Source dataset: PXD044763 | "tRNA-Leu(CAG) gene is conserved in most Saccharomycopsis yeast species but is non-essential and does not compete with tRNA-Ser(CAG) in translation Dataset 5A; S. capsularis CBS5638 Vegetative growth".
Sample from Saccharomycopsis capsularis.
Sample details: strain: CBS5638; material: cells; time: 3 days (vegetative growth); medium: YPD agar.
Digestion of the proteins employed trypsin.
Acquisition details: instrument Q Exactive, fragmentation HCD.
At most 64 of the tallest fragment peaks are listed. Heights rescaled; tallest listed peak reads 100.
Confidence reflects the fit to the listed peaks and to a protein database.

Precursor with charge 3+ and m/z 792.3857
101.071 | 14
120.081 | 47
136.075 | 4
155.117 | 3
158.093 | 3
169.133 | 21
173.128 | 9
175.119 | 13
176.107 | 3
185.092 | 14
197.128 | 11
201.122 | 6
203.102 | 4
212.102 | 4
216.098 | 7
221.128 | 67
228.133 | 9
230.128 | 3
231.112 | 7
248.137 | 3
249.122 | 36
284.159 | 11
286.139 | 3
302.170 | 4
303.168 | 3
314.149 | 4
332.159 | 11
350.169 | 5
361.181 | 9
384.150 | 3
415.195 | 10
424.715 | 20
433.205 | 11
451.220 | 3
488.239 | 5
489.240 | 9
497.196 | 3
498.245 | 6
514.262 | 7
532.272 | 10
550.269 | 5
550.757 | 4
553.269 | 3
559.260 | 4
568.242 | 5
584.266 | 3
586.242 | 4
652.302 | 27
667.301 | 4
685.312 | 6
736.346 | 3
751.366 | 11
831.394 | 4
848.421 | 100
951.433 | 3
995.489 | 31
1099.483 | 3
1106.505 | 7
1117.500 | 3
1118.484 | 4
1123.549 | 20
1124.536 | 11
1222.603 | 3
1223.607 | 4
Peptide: TFTTVADSQTTVQFPVYQGER 99%
Mods: none
Monoisotopic mass: 2374.1441 Da
Precursor mass error: -3.7 ppm
Intensity explained: 84%
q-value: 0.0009
Protein: non-chaperonin molecular chaperone ATPase (DASC09_016830, A0AAV5QHV0)
Location: 428-448
Observed mass: 2374.135 Da
Explained peaks: 848.421 is y7, 221.128 is a2, 120.081 is immonium F, 249.122 is b2, 995.489 is y8, 652.302 is y5, 169.133 is internal PV-CO, 424.715 is y7 2+, 1123.549 is y9, 101.071 is immonium Q, 185.092 is internal TT-H2O, 175.119 is y1, 433.205 is b4-H2O, 284.159 is internal TTV-H2O, 197.128 is internal PV, 751.366 is y6, 332.159 is b3-H2O, 532.272 is b5-H2O, 173.128 is internal TV-CO, 361.181 is y3, 489.240 is y4, 228.133 is internal VQ, 216.098 is internal SQ, 231.112 is b2-H2O, 201.122 is internal TV, 498.245 is y8 2+, 350.169 is b3, 136.075 is immonium Y, 831.394 is y7-NH3, 203.102 is internal TT, 302.170 is internal TTV, 1223.607 is y10 isotope, 286.139 is internal VAD, 553.269 is y9-H2O 2+, 451.220 is b4, 1222.603 is y10, 158.093 is y1-NH3, 951.433 is b9, 736.346 is b7